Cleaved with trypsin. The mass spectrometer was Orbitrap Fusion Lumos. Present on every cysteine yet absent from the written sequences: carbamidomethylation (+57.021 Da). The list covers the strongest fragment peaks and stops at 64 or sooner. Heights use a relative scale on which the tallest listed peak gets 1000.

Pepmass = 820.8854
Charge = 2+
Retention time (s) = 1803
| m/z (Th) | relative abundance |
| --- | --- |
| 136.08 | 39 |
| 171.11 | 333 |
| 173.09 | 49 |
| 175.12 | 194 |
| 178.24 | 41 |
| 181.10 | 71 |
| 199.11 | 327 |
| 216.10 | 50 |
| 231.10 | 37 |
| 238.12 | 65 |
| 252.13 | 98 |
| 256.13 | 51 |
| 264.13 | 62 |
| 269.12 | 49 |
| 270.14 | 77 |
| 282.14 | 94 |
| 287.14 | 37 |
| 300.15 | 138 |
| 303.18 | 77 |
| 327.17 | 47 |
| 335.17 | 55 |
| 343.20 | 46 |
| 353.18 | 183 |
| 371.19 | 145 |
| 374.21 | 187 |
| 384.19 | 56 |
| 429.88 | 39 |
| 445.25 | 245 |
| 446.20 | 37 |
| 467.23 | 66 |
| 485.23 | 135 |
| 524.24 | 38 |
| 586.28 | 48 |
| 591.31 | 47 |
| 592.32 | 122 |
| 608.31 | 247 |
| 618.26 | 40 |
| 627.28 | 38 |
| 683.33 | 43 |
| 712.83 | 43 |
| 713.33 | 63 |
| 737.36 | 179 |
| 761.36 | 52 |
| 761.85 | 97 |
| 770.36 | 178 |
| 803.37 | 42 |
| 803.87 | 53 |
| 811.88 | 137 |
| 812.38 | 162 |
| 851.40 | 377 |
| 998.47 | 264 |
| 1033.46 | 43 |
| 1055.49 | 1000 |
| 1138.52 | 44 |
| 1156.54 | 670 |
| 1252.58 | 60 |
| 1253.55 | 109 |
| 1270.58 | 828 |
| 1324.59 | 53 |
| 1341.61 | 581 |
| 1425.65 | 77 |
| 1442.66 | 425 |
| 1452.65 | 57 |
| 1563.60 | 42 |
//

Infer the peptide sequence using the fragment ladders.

For precursor m/z 820.8854 and charge 2+: neutral mass 1639.756 Da.

Reading the y ions from the C-terminus, with water plus a proton (19.018) as the start:
y1 175.12: +156.10 = R
y2 303.18: +128.06 = Q
y3 374.21: +71.03 = A
y4 445.25: +71.04 = A
y5 608.31: +163.06 = Y
y6 737.36: +129.05 = E
y7 851.40: +114.04 = N
y8 998.47: +147.07 = F
y9 1055.49: +57.02 = G
y10 1156.54: +101.05 = T
y11 1270.58: +114.04 = N
y12 1341.61: +71.03 = A
y13 1442.66: +101.05 = T
From: last y ion; to: whole peptide (MH+); difference: 198.10 = a gap consistent with P + T

Here is the b series, read from the N-terminus and starting from a proton (1.007):
b2 199.11: +198.10 = a gap consistent with P + T
b3 300.15: +101.04 = T
b4 371.19: +71.04 = A
b5 485.23: +114.04 = N
b6 586.28: +101.05 = T
b 1033.46: +447.18 = a stretch of undetermined residues

Together the steps give {198.10}TANTGFNEYAAQR, with each open stretch written as its mass.

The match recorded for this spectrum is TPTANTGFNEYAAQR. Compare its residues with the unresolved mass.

198.10: TP, 198.100 by calculation
Its calculated mass is 1639.759 Da, and the precursor gives 1639.756.

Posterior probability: 99%
Explained peaks: 136.08 [Y immonium]; 171.11 [a2]; 173.09 [TA internal]; 175.12 [y1]; 181.10 [b2-H2O]; 199.11 [b2]; 216.10 [NT internal]; 252.13 [PTA-H2O internal]; 269.12 [TAN-H2O internal]; 270.14 [PTA internal]; 282.14 [b3-H2O]; 287.14 [TAN internal]; 300.15 [b3]; 303.18 [y2]; 343.20 [a4]; 353.18 [b4-H2O]; 371.19 [b4]; 374.21 [y3]; 384.19 [PTAN internal]; 445.25 [y4]; 467.23 [b5-H2O]; 485.23 [b5]; 586.28 [b6]; 608.31 [y5]; 627.28 [y11-NH3++]; 712.83 [y13-H2O++]; 713.33 [y13-NH3++]; 737.36 [y6]; 761.36 [y14-H2O++]; 761.85 [y14-NH3++]; 770.36 [y14++]; 811.88 [precursor-H2O++]; 812.38 [precursor-NH3++]; 851.40 [y7]; 998.47 [y8]; 1033.46 [b10]; 1055.49 [y9]; 1138.52 [y10-H2O]; 1156.54 [y10]; 1252.58 [y11-H2O]; 1253.55 [y11-NH3]; 1270.58 [y11]; 1324.59 [y12-NH3]; 1341.61 [y12]; 1442.66 [y13]